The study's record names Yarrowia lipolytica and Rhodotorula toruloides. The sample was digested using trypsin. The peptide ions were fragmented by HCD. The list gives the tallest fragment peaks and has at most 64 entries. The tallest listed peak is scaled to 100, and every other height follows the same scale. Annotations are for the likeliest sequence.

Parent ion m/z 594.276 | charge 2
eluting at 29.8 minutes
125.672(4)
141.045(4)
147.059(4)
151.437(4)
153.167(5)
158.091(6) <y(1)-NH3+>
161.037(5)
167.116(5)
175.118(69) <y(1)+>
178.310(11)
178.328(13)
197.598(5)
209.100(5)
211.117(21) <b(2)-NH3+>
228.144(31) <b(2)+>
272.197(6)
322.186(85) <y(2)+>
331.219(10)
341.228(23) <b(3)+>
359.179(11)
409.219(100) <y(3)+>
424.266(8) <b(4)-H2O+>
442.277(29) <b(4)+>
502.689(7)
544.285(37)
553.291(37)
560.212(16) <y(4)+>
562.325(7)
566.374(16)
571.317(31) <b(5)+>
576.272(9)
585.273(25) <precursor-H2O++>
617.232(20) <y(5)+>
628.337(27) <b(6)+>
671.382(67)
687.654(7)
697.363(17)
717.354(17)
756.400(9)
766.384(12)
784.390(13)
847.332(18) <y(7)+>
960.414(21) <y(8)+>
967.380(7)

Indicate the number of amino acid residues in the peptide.
Number of residues: 10.

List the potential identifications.
ARLTEGC[+47.9847]SFR (0.90)

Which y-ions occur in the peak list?
y1, y2, y3, y4, y5, y7 and y8.

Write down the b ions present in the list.
b2, b3, b4, b5 and b6.

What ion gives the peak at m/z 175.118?
m/z 175.118 is identified as y(1)+, representing the last residue (R), charge 1+.